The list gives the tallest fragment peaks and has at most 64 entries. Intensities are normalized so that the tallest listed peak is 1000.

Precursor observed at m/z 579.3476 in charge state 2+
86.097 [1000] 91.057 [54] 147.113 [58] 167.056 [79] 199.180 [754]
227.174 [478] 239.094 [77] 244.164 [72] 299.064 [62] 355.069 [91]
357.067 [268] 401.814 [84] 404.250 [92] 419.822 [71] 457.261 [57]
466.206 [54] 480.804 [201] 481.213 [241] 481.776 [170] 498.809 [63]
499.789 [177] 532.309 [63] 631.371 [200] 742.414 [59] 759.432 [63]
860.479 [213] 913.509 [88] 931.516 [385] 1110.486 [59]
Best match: LLATQVQGTVK
Posterior probability: 99%
Monoisotopic mass: 1156.6816 Da
Mass error: -0.8 ppm
Matched intensity: 66%
Observed mass: 1156.681 Da
Residues the ladder does not order: G8-V10
Fragment annotation:
imm(L/I): 86.097
y1: 147.113
a2: 199.180
b2: 227.174
y4: 404.250
y9-H2O^2: 457.261
y5: 532.309
y6: 631.371
y7-NH3: 742.414
y7: 759.432
y8: 860.479
y9-H2O: 913.509
y9: 931.516

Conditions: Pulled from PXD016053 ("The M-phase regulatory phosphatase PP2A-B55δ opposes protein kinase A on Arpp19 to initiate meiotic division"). Sample species: Xenopus laevis. Enzyme used for proteolysis: trypsin. Which instrument? Q Exactive Plus.